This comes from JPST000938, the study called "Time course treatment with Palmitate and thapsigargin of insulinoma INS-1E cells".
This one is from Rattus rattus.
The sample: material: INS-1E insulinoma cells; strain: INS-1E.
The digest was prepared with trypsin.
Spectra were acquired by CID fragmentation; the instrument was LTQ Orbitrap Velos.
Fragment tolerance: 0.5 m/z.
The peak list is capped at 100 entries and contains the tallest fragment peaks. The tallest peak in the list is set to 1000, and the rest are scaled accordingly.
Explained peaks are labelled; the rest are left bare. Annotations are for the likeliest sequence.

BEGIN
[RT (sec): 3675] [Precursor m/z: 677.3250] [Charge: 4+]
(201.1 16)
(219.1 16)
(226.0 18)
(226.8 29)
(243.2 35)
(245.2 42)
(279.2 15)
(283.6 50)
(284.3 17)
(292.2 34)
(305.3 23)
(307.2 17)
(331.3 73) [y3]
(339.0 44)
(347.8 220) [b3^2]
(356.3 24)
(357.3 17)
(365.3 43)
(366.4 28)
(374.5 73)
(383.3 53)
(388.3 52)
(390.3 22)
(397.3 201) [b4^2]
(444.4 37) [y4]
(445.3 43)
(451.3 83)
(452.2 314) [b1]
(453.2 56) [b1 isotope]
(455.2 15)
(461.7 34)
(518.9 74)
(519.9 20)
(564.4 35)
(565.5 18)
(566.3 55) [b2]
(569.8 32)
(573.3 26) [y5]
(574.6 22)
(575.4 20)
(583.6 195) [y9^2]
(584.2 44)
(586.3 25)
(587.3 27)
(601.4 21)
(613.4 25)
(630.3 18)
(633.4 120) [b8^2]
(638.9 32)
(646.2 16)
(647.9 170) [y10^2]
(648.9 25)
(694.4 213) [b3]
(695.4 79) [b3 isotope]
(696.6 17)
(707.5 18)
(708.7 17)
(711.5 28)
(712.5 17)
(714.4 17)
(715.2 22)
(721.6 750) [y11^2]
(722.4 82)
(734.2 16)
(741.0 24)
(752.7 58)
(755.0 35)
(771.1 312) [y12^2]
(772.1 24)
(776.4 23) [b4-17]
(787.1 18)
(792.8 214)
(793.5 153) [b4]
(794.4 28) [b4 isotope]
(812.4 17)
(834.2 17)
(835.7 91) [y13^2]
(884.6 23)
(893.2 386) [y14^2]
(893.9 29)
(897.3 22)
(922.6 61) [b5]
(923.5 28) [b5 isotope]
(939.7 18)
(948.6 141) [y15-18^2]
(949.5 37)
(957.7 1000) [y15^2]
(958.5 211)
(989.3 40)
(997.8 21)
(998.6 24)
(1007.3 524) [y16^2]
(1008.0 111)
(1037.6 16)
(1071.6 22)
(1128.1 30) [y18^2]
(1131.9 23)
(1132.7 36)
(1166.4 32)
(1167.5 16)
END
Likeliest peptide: [iTRAQ8plex]-M[Oxidation]NQVEDEVFEEFC[Carbamidomethyl]REIGVR
Estimated confidence: firm
Modified residues: an iTRAQ 8-plex tag on the N-terminus, oxidation on M1 and carbamidomethylation on C13
Molecular formula: C108[13C]7H180N31[15N]O39S2
Calculated monoisotopic mass: 2705.2732 Da
Error: -0.9 ppm
Bonds covered: 13 of 18
Neutral mass: 2705.271 Da
Order not shown by the fragments: E11-R14, G17-R19